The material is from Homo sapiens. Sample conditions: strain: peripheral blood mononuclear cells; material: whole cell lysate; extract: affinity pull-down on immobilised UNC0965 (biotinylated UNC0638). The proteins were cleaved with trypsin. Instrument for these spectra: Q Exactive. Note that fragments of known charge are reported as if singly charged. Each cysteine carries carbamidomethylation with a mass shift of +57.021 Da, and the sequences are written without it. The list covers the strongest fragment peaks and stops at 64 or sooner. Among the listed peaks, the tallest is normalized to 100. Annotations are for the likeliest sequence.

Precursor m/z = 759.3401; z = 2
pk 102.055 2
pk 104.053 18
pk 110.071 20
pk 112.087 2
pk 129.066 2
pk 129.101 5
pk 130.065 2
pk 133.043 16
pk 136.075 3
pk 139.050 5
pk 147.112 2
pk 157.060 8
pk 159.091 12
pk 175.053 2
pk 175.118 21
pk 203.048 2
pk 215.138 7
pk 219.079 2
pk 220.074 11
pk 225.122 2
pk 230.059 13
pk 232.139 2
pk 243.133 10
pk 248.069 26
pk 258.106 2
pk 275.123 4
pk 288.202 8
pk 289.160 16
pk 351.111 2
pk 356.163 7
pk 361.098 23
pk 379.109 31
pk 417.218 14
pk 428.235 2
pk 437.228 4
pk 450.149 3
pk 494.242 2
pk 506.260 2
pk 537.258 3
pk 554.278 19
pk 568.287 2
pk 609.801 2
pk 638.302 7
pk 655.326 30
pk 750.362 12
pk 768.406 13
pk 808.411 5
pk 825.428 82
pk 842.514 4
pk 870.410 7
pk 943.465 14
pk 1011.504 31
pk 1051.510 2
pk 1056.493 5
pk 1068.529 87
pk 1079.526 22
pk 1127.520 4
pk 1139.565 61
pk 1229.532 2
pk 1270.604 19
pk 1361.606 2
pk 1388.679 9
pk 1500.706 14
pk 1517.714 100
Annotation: y1 = 175.118, y2 = 232.139, y3 = 289.160, y4 = 417.218, y5 = 554.278, y6 = 655.326, y7 = 768.406, y8 = 825.428, y9 = 1011.504, y9²⁺ = 506.260, y10 = 1068.529, y11 = 1139.565, y12 = 1270.604, b2 = 248.069, b3 = 379.109, b4 = 450.149, y6-NH3 = 638.302, y8-NH3 = 808.411, y10-NH3 = 1051.510, b2-H2O = 230.059, b3-H2O = 361.098, a1 = 133.043, a2 = 220.074, a3 = 351.111, int(AG) = 129.066, int(LT) = 215.138, int(SM) = 219.079, M immonium = 104.053, H immonium = 110.071, R-NH3 immonium = 112.087, W immonium = 159.091
Top candidate: CSMAGWGLTHQGGR
Match confidence: confident, 99%
Modifications: only the fixed ones
Formula: C62H96N22O19S2
Monoisotopic mass: 1516.6664 Da
Matched intensity: 69%
From protein: Granzyme M (GZMM, P51124)
Protein positions: 145-158
Observed mass: 1516.666 Da
Residues whose order the peaks leave open: C1-S2